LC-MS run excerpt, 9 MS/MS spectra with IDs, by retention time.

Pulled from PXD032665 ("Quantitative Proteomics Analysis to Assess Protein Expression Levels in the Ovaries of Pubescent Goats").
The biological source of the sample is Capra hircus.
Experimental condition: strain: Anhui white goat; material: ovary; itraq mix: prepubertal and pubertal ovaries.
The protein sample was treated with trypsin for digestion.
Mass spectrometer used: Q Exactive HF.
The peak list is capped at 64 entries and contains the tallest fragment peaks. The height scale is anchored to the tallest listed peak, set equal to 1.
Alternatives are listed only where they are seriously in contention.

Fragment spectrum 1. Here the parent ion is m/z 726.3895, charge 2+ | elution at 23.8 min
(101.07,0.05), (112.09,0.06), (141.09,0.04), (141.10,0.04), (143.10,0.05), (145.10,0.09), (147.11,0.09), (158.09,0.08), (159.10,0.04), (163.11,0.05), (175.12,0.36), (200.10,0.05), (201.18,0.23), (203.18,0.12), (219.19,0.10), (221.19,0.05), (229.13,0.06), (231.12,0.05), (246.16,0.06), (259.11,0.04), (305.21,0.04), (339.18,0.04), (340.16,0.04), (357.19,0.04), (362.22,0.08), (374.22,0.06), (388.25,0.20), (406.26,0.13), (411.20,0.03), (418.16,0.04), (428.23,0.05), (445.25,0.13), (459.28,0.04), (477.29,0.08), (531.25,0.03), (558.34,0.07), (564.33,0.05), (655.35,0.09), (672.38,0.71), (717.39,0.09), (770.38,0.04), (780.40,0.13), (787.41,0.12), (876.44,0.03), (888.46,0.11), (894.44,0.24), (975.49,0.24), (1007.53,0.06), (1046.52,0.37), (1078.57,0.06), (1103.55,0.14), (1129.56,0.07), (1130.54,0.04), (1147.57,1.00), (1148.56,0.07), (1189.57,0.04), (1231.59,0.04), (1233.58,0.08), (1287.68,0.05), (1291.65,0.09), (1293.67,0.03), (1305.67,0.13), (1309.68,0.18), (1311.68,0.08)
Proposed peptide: [iTRAQ8plex]-TASTN[Deamidated]NIAQAR
Estimated probability: 0.99
Assigned peaks: 101.07 = Imm-Q, 112.09 = Imm-R-NH3, 158.09 = y1-NH3, 175.12 = y1, 200.10 = AQ internal, 229.13 = y2-NH3, 246.16 = y2, 357.19 = y3-NH3, 374.22 = y3, 406.26 = b1, 418.16 = STN[Deamidated]N internal, 428.23 = y4-NH3, 445.25 = y4, 459.28 = b2-H2O, 477.29 = b2, 558.34 = y5, 564.33 = b3, 655.35 = y6-NH3, 672.38 = y6, 717.39 = precursor-H2O++, 770.38 = y7-NH3, 780.40 = b5, 787.41 = y7, 876.44 = b6-H2O, 888.46 = y8, 894.44 = b6, 975.49 = y9, 1007.53 = b7, 1046.52 = y10, 1078.57 = b8

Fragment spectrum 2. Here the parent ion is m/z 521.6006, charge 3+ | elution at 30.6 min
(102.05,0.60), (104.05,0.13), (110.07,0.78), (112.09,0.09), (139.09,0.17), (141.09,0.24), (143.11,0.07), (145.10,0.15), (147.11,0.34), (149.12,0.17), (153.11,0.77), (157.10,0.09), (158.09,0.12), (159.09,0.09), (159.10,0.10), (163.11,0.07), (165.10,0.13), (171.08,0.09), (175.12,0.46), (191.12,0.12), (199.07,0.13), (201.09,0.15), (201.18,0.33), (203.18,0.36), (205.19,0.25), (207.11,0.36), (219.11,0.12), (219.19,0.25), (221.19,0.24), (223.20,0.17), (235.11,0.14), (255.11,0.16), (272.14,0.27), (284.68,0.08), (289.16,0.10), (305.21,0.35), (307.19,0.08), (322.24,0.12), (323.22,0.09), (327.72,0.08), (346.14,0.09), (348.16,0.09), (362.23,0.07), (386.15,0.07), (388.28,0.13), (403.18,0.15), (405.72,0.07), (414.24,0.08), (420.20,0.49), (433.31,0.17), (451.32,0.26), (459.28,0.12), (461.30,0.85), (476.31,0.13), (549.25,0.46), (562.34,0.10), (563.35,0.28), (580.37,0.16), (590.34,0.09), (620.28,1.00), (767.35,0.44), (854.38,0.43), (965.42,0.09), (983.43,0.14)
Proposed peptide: FK[iTRAQ8plex]ESFAEMNR
Estimated probability: 0.99
Assigned peaks: 102.05 = Imm-E, 104.05 = Imm-M, 112.09 = Imm-R-NH3, 158.09 = y1-NH3, 175.12 = y1, 272.14 = y2-NH3, 289.16 = y2, 348.16 = FAE internal, 403.18 = y3-NH3, 420.20 = y3, 549.25 = y4, 563.35 = b2-NH3, 580.37 = b2, 620.28 = y5, 767.35 = y6, 854.38 = y7, 965.42 = y8-H2O, 983.43 = y8

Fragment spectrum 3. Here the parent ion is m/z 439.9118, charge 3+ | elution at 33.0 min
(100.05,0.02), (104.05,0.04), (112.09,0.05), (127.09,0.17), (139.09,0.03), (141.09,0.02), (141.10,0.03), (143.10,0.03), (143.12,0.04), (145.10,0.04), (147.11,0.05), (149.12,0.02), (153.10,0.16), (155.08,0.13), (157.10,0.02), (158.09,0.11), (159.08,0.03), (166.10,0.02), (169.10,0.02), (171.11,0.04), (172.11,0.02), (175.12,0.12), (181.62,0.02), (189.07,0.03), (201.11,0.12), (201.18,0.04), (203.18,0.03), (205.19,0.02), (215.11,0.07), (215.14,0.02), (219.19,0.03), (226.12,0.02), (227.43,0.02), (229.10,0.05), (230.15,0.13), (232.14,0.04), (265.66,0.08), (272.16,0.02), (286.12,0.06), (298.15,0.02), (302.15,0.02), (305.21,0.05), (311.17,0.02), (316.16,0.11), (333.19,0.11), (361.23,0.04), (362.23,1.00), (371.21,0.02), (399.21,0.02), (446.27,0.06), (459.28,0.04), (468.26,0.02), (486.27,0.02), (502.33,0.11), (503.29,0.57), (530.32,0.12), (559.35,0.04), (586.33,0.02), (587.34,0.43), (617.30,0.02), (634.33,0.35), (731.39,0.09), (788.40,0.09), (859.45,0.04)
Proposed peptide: [iTRAQ8plex]-GPAGPMGLTGR
Estimated probability: 0.99
Assigned peaks: 104.05 = Imm-M, 112.09 = Imm-R-NH3, 127.09 = GP-CO internal, 141.10 = PA-CO internal, 143.12 = GL-CO internal, 155.08 = GP internal, 158.09 = y1-NH3, 159.08 = TG internal, 169.10 = PA internal, 171.11 = GL internal, 175.12 = y1, 189.07 = MG internal, 201.11 = PM-CO internal, 215.11 = y2-NH3, 215.14 = LT internal, 226.12 = PAG internal, 229.10 = PM internal, 232.14 = y2, 286.12 = GPM internal, 302.15 = MGL internal, 316.16 = y3-NH3, 333.19 = y3, 362.23 = b1, 446.27 = y4, 459.28 = b2, 486.27 = y5-NH3, 502.33 = a3, 503.29 = y5, 530.32 = b3, 559.35 = a4, 587.34 = b4, 617.30 = y6-NH3, 634.33 = y6, 731.39 = y7, 788.40 = y8, 859.45 = y9

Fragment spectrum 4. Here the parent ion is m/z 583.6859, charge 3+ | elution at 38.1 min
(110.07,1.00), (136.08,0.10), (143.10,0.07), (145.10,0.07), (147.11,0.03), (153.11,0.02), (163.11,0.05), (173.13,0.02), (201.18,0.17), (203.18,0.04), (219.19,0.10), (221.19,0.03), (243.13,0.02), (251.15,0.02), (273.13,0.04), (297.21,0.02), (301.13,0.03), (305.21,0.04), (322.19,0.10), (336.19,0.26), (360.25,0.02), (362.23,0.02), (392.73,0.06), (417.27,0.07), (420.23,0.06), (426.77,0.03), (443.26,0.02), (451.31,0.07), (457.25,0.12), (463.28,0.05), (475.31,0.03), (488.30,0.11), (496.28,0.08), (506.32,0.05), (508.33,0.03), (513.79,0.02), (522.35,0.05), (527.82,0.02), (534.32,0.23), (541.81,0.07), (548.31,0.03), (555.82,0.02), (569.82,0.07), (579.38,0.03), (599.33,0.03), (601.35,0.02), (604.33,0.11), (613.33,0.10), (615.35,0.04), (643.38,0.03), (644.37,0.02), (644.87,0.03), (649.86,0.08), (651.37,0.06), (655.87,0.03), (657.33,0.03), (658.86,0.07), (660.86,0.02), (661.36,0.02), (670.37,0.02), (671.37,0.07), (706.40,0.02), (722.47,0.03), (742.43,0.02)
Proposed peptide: [iTRAQ8plex]-TGAHLELSLAK[iTRAQ8plex] selected as M+1
Estimated probability: 0.99
Assigned peaks: 110.07 = Imm-H, 243.13 = LE internal, 251.15 = HL internal, 336.19 = b4++, 392.73 = b5++, 451.31 = y1, 457.25 = b6++, 463.28 = b2, 506.32 = a3, 513.79 = b7++, 522.35 = y2, 534.32 = b3, 548.31 = b8-H2O++, 643.38 = a4, 671.37 = b4, 722.47 = y4

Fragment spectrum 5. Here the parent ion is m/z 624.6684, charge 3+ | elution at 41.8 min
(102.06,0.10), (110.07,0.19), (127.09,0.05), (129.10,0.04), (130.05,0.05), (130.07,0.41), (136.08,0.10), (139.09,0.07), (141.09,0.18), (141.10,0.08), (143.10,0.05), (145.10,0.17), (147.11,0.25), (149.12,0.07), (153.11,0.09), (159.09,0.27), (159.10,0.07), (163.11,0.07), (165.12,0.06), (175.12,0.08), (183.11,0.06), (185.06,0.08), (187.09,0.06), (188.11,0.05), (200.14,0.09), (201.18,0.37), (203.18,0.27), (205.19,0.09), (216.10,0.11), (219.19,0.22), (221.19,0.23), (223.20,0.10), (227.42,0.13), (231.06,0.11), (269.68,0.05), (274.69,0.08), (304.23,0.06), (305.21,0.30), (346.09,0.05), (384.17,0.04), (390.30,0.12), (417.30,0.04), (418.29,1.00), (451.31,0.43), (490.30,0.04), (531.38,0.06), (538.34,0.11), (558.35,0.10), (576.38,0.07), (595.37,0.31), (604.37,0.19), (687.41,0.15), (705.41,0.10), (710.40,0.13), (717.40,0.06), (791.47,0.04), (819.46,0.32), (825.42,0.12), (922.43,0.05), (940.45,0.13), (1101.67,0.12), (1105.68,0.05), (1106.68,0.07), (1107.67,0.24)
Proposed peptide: [iTRAQ8plex]-IWTNIDN[Deamidated]DGSK[iTRAQ8plex]
Estimated probability: 0.90
Assigned peaks: 159.09 = Imm-W, 269.68 = y2++, 305.21 = cleaved tag, 390.30 = a1, 418.29 = b1, 451.31 = y1, 538.34 = y2, 576.38 = a2, 595.37 = y3, 604.37 = b2, 687.41 = b3-H2O, 705.41 = b3, 710.40 = y4, 791.47 = a4, 819.46 = b4, 825.42 = y5, 922.43 = y6-H2O, 940.45 = y6

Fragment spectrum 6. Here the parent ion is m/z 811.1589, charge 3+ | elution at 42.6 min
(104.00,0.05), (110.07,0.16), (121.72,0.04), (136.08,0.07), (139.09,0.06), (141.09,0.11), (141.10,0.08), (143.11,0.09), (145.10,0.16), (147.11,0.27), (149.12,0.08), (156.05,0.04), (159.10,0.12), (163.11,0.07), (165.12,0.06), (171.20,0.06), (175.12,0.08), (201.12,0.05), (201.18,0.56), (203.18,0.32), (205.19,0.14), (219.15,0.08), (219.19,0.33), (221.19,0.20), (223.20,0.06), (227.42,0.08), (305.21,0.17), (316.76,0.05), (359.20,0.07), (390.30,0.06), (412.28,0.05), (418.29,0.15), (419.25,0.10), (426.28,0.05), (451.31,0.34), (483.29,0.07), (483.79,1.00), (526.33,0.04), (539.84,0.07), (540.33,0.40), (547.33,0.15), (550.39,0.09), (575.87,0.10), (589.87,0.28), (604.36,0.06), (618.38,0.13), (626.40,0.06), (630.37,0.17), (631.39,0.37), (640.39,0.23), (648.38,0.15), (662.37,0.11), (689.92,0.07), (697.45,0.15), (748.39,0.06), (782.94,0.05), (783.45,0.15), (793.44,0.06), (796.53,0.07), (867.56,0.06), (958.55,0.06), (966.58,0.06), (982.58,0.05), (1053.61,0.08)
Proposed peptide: [iTRAQ8plex]-NK[iTRAQ8plex]DIVTVAN[Deamidated]AVFVK[iTRAQ8plex]
Estimated probability: 0.90
Assigned peaks: 305.21 = cleaved tag, 419.25 = b1, 426.28 = b2++, 451.31 = y1, 483.29 = y6-NH3++, 483.79 = b3++, 540.33 = b4++, 589.87 = b5++, 631.39 = b6-H2O++, 640.39 = b6++, 689.92 = b7++, 697.45 = y3, 782.94 = b9++, 867.56 = y5, 966.58 = b3, 982.58 = y6, 1053.61 = y7

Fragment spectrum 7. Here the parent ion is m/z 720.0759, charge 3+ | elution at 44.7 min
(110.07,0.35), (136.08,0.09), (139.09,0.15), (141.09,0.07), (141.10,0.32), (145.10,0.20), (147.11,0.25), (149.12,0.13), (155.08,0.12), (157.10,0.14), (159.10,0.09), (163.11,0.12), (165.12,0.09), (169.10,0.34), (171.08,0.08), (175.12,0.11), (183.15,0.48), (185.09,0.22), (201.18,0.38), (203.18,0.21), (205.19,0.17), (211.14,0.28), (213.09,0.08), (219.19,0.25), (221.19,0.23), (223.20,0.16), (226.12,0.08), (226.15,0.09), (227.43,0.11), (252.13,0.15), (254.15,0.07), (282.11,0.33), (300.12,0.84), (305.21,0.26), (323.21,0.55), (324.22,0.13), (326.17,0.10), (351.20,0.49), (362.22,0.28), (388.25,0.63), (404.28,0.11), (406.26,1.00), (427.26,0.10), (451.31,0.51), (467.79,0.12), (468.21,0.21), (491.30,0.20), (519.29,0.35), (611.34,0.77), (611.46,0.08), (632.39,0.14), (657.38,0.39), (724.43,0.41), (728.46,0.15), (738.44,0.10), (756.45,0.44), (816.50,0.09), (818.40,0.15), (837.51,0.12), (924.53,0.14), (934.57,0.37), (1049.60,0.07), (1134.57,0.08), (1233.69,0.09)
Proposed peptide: [iTRAQ8plex]-TPPGVPAPSDPLLC[Carbamidomethyl]K[iTRAQ8plex] selected as M+1
Estimated probability: 0.99
Assigned peaks: 252.13 = PPG internal, 254.15 = PGV internal, 282.11 = PSD-H2O internal, 300.12 = PSD internal, 305.21 = cleaved tag, 324.22 = PLL internal, 326.17 = DPL internal, 351.20 = PPGV internal, 406.26 = b1, 451.31 = y1, 467.79 = y5++, 468.21 = PAPSD internal, 519.29 = PPGVPA internal, 611.34 = y2, 657.38 = b4, 724.43 = y3, 728.46 = a5, 738.44 = b5-H2O, 756.45 = b5, 837.51 = y4, 924.53 = b7, 934.57 = y5, 1049.60 = y6

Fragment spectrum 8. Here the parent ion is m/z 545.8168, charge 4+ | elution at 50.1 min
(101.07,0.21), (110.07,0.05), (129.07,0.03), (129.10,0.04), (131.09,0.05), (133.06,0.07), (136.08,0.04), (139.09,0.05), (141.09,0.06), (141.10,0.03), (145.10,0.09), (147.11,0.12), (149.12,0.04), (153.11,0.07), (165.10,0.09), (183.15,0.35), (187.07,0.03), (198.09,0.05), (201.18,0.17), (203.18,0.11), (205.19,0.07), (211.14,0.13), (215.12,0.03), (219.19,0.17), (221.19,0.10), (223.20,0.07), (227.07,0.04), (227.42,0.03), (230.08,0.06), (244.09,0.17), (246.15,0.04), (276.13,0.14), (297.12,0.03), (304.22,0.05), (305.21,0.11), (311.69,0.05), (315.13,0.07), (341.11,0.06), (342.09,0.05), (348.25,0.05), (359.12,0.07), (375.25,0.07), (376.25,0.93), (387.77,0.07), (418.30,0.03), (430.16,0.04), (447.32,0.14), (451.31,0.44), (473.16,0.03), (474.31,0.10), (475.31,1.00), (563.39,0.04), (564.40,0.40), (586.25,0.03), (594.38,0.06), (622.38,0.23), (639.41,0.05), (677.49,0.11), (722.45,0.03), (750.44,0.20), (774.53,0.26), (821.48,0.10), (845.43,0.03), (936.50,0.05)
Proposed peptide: [iTRAQ8plex]-AVFQAN[Deamidated]QDNLPILK[iTRAQ8plex]
Estimated probability: 0.85
Assigned peaks: 101.07 = Imm-Q, 183.15 = LP-CO internal, 187.07 = AN[Deamidated] internal, 211.14 = LP internal, 244.09 = N[Deamidated]Q internal, 276.13 = FQ internal, 305.21 = cleaved tag, 315.13 = QAN[Deamidated] internal, 348.25 = a1, 359.12 = N[Deamidated]QD internal, 376.25 = b1, 387.77 = y4++, 447.32 = a2, 451.31 = y1, 473.16 = N[Deamidated]QDN internal, 475.31 = b2, 564.40 = y2, 594.38 = a3, 622.38 = b3, 677.49 = y3, 750.44 = b4, 774.53 = y4, 821.48 = b5, 936.50 = b6

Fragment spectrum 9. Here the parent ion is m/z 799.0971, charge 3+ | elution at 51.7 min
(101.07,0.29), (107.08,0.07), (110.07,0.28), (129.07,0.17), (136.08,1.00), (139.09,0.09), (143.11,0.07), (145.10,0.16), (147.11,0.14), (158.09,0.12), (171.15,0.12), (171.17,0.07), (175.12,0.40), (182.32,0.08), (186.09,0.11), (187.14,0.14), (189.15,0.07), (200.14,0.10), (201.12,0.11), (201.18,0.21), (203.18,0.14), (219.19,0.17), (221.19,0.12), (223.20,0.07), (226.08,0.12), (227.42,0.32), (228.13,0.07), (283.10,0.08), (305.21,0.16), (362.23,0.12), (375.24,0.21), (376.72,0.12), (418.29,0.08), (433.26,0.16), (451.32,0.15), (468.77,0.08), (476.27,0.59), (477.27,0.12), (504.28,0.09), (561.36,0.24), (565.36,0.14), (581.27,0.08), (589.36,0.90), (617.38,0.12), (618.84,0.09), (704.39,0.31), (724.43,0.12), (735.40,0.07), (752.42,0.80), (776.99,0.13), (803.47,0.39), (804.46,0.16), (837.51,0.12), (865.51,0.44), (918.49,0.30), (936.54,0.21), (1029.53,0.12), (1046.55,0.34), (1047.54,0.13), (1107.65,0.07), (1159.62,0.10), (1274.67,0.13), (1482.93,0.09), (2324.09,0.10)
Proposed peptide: [iTRAQ8plex]-GNIYLAGQN[Deamidated]IQDVSLESLR
Estimated probability: 0.85
Assigned peaks: 101.07 = Imm-Q, 129.07 = AG internal, 136.08 = Imm-Y, 158.09 = y1-NH3, 175.12 = y1, 186.09 = GQ internal, 200.14 = NI-CO internal, 201.12 = SL internal, 228.13 = NI internal, 305.21 = cleaved tag, 362.23 = b1, 375.24 = y3, 476.27 = b2, 504.28 = y4, 561.36 = a3, 589.36 = b3, 704.39 = y6, 724.43 = a4, 735.40 = b4-NH3, 752.42 = b4, 803.47 = y7, 837.51 = a5, 865.51 = b5, 918.49 = y8, 936.54 = b6, 1029.53 = y9-NH3, 1046.55 = y9, 1159.62 = y10, 1274.67 = y11